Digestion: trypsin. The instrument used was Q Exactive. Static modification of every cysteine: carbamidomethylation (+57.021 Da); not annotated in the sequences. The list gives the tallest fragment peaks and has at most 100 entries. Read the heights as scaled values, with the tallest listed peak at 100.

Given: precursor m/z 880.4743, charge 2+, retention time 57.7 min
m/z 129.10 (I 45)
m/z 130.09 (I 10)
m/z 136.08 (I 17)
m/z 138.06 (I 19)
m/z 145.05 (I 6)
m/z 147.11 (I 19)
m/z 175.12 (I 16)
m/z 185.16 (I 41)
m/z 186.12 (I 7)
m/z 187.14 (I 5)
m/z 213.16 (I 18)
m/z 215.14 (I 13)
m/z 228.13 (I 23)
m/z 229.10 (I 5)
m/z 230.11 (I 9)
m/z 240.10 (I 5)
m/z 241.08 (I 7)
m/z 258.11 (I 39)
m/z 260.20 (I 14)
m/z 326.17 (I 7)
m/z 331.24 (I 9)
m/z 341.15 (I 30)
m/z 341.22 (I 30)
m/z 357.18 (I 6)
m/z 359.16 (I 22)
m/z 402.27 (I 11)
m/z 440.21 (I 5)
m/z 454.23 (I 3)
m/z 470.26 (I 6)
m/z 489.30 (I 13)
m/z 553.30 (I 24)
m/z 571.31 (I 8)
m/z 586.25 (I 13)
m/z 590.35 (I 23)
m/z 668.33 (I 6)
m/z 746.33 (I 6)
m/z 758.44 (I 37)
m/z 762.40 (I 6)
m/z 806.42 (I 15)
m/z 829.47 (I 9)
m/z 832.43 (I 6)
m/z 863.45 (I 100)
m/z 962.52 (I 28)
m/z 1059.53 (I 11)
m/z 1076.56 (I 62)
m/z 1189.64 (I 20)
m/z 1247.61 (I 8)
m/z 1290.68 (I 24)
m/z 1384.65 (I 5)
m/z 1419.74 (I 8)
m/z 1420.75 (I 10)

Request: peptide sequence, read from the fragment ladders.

The uncharged mass of the precursor at m/z 880.4743 (2+) is 1758.934 Da.

Reading the y ions from the C-terminus, with water plus a proton (19.018) as the start:
y1 147.11: +128.09 = K
y2 260.20: +113.09 = L/I
y3 331.24: +71.04 = A
y4 402.27: +71.03 = A
y5 489.30: +87.03 = S
y6 590.35: +101.05 = T
y8 806.42: +216.07 = perhaps D + T, or E + S (order unknown)
y9 863.45: +57.03 = G
y10 962.52: +99.07 = V
y11 1076.56: +114.04 = N
y12 1189.64: +113.08 = L/I
y13 1290.68: +101.04 = T
y14 1419.74: +129.06 = E
Step from the final y ion to the whole peptide (MH+): 340.20 = an unresolved gap

b series from the N-terminal end, starting value H+ (1.007):
b2 213.16: +212.15 = perhaps L/I + V (order unknown)
b3 341.22: +128.06 = Q
b4 470.26: +129.04 = E
b5 571.31: +101.05 = T

Together the steps give [gap 212.15]QETLNVG[gap 216.07]TSAALK, with each open stretch written as its mass. Mass does not tell L from I, so L stands for either.

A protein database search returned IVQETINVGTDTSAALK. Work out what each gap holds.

IV weighs 212.152, for the gap of 212.15.
TD weighs 216.075, for the gap of 216.07.
The whole peptide comes to 1758.936 Da, against 1758.934 measured.

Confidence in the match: 99%
What each peak is: 147.11 [y1 +K]; 260.20 [y2 +L]; 331.24 [y3 +A]; 402.27 [y4 +A]; 489.30 [y5 +S]; 590.35 [y6 +T]; 806.42 [y8 +TD]; 863.45 [y9 +G]; 962.52 [y10 +V]; 1076.56 [y11 +N]; 1189.64 [y12 +I]; 1290.68 [y13 +T]; 1419.74 [y14 +E]; 213.16 [b2 +IV]; 341.22 [b3 +Q]; 470.26 [b4 +E]; 571.31 [b5 +T]; 129.10 [y1-H2O]; 130.09 [y1-NH3]; 1059.53 [y11-NH3]; 553.30 [b5-H2O]; 185.16 [a2]; 187.14 [TI-CO internal]; 215.14 [TI internal]; 228.13 [VQ internal]; 230.11 [SAA internal]; 240.10 [QE-H2O internal]; 258.11 [QE internal]; 341.15 [QET-H2O internal]; 357.18 [VQE internal]; 359.16 [QET internal]; 1420.75 [y14+i]